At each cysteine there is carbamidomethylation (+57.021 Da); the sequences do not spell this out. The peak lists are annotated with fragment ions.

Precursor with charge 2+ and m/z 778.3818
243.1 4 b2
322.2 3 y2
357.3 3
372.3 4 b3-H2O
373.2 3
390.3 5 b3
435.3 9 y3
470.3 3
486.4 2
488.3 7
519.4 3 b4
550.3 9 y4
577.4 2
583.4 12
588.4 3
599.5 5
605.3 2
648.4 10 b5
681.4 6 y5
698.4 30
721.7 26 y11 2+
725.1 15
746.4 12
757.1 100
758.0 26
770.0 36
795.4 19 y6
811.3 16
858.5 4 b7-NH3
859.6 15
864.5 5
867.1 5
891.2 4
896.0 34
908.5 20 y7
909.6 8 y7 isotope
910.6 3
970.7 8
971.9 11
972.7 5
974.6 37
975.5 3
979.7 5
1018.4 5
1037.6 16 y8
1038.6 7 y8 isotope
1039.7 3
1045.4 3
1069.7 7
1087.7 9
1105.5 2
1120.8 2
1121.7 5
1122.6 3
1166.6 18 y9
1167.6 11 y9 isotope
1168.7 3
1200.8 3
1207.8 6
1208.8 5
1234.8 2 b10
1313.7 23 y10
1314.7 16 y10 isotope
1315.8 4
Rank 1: (+43.01)-AKFEELNMDLFR
P(correct): 85%
Competing matches: something else [15%]
Mods: carbamylation on the N-terminus
Calculated mass: 1554.7501 Da
Precursor mass error: -0.7 ppm
Cleavages seen: 10 of 11
Neutral mass: 1554.749 Da
Order not shown by the fragments: F11-R12

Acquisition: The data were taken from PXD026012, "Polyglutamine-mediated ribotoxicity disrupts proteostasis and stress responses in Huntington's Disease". Species listed for the study: Homo sapiens and Mus musculus. Sample details: method: CID, ion trap MS/MS peak list (MaxQuant). Cleaved with trypsin. Fragment masses are of low resolution, good to about 0.5 m/z.